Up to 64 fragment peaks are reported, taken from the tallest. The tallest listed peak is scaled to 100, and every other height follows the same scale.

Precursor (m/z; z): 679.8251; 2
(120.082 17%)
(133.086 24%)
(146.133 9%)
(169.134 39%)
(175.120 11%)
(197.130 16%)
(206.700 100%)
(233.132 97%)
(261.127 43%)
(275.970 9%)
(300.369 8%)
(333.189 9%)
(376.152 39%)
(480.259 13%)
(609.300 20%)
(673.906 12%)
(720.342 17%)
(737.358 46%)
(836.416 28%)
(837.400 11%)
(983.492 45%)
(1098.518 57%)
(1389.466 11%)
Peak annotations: {"175.12": "y1 +R", "333.19": "y3 +GT", "480.26": "y4 +F", "609.30": "y5 +E", "737.36": "y6 +Q", "836.42": "y7 +V", "983.49": "y8 +F", "1098.52": "y9 +D", "261.13": "b2 +M[Oxidation]L", "376.15": "b3 +D", "720.34": "y6-NH3", "197.13": "b2-CH4SO", "233.13": "a2", "120.08": "imm. F"}
Ranked matches:
  M[Oxidation]LDFVQEFGTR - 0.99
Precursor error: +1.5 ppm
Bond coverage: 8 of 10
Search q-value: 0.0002
Residues the ladder does not order: M1-L2, G9-T10

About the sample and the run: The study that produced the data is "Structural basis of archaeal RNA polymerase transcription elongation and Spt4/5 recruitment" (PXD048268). Taxon: Pyrococcus furiosus. Sample conditions: strain: HisOnly; material: His-tag affinity eluate from cell lysate; genotype: plasmid expressing 6xHis-tag only; treatment: pulldown bait: His-tag only (control); time: 12 hours growth; medium: half-strength SME with yeast extract, peptone, pyruvate; setting: 95 °C, anaerobic. The sample was digested using trypsin. Spectra from Q Exactive HF.